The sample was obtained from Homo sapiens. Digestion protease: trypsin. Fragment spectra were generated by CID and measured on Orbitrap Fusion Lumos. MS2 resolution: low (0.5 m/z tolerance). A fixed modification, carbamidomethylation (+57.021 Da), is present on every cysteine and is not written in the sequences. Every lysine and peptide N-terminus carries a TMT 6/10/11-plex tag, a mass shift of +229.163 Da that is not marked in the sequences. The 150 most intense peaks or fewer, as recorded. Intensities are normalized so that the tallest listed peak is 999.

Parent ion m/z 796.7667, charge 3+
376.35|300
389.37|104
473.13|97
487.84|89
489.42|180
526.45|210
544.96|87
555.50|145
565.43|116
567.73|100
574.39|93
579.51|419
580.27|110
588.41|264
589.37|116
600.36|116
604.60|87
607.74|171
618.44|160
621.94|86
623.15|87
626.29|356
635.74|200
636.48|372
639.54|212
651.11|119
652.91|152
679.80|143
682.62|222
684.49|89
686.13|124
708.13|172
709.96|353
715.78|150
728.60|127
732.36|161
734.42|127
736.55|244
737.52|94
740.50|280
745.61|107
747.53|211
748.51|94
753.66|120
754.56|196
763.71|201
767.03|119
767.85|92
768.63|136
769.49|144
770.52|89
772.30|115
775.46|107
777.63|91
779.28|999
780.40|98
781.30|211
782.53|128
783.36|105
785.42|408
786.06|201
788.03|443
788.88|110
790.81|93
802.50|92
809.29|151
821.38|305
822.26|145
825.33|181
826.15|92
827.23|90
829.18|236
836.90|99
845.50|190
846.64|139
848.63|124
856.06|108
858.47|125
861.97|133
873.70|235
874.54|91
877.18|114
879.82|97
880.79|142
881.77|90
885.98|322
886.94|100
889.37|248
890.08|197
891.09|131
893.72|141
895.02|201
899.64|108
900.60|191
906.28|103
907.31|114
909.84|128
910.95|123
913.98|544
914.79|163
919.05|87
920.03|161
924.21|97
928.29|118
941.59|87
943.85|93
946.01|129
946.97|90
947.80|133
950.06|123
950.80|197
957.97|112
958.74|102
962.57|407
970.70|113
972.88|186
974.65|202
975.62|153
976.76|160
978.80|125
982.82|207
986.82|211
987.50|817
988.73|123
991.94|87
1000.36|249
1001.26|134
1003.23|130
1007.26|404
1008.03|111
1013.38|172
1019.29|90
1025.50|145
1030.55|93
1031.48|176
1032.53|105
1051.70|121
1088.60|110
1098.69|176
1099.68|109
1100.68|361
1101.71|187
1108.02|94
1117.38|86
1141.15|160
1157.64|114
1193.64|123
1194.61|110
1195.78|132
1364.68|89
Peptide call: WSAGTLENSILNAYLHTIR
Assignment confidence: confident
Molecular formula: C105[13C]4H171N28[15N]O31
Calculated monoisotopic mass: 2387.2800 Da
Matched intensity: 18%
Cleavages seen: 14 of 18
Protein: Phospholipase D2 (PLD2, O14939)
Residues: 613-631
Species: Homo sapiens
Observed mass: 2387.278 Da
Residues the ladder does not order: W1-S2, L11-N12, T17-R19
Fragment matches: 389.37 -> y3; 526.45 -> y4; 639.54 -> y5; 802.50 -> y6; 873.70 -> y7; 1100.68 -> y9; 651.11 -> y11^2; 708.13 -> y12^2; 829.18 -> y14^2; 879.82 -> y15^2; 943.85 -> y17^2; 574.39 -> b3; 732.36 -> b5; 845.50 -> b6; 974.65 -> b7; 1088.60 -> b8; 588.41 -> b9^2; 579.51 -> b9-18^2; 987.50 -> y8 or y18^2; 874.54 -> y7 13C; 975.62 -> b7 13C; 1101.71 -> y9 13C